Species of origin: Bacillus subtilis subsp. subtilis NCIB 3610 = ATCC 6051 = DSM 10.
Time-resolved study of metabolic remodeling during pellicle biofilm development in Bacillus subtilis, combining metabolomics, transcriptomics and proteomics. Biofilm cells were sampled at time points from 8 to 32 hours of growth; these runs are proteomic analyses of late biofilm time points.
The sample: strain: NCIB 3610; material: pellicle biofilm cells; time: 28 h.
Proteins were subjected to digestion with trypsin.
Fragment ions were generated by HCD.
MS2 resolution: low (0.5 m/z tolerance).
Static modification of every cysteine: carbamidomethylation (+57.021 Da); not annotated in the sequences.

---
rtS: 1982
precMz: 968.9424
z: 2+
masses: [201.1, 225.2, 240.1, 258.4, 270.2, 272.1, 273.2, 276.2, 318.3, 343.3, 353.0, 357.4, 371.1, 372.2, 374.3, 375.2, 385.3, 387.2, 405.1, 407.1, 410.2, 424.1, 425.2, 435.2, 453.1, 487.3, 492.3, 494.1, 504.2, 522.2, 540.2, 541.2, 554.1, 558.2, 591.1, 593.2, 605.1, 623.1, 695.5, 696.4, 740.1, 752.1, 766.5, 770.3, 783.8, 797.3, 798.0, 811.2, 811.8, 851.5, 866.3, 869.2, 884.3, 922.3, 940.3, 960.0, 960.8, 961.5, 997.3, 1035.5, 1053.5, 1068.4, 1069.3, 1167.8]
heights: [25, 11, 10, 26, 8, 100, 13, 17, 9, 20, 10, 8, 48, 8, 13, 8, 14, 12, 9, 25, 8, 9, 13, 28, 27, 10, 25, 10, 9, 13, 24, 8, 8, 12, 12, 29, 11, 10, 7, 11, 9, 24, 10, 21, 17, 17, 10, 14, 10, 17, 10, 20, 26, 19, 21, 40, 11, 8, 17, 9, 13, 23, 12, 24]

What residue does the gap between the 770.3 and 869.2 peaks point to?
A difference of 98.9 is observed; it matches valine (V), residue mass 99.1.

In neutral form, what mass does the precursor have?
It comes to 1935.870 Da, via (m/z − 1.00728) × 2.

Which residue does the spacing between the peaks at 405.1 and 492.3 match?
Subtraction gives 87.2, which matches the residue mass of serine (S) (87.0).

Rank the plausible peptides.
EGEHSTEVALSGFTSEEK
Conf.: near certain, 99%

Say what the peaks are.
276.2 = y2; 405.1 = y3; 492.3 = y4; 593.2 = y5; 740.1 = y6; 797.3 = y7; 884.3 = y8; 997.3 = y9; 1068.4 = y10; 453.1 = b4; 540.2 = b5; 770.3 = b7; 869.2 = b8; 940.3 = b9; 1053.5 = b10; 866.3 = y8-H2O; 522.2 = b5-H2O; 623.1 = b6-H2O; 752.1 = b7-H2O; 922.3 = b9-H2O; 1035.5 = b10-H2O; 960.0 = prec-H2O²⁺; 541.2 = b5+i; 1069.3 = y10+i

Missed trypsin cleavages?
No site was missed.